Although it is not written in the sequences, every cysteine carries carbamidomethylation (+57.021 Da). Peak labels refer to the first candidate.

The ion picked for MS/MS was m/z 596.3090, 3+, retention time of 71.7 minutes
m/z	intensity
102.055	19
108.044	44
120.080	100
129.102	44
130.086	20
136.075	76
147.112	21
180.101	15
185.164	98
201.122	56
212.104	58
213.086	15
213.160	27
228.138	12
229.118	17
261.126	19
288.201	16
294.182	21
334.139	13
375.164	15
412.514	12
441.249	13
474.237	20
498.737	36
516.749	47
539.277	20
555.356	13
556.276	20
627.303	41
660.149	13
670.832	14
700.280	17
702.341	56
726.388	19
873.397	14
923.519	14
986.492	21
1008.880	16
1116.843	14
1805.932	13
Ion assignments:
y1+ +K: 147.112
y2+ +F: 294.182
y3+ +F: 441.249
y4+ +D: 556.276
y5+ +A: 627.303
y6+ +V: 726.388
y8+ +LM(+15.99): 986.492
b2+ +VI: 213.160
b5+ +DPN: 539.277
b6+ +Y: 702.341
y1-H2O+: 129.102
y1-NH3+: 130.086
a2+: 185.164
internal ID-CO: 201.122
internal PN: 212.104
internal DP: 213.086
internal ID: 229.118
internal LM(+15.99): 261.126
internal ADF: 334.139
internal PNY: 375.164
imm. F: 120.080
imm. Y: 136.075
Top candidate: VIDPNYVLM(+15.99)VADFFK
P(correct): 99%
Calculated monoisotopic mass: 1785.9011 Da
Explained intensity: 69%
Bond coverage: 10 of 14
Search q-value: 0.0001
Neutral mass: 1785.905 Da
Residues the ladder does not order: V1-I2, D3-N5, L8-M9

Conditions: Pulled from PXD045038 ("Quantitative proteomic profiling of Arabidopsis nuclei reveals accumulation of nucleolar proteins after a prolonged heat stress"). The sample was prepared from Arabidopsis thaliana. Sample details: strain: Col-0; material: seedling nuclei; time: 15-day-old seedlings; medium: MS medium with 1% sucrose; extract: nuclear protein extract. The digesting enzyme was trypsin. What were the spectra measured on? Q Exactive Plus.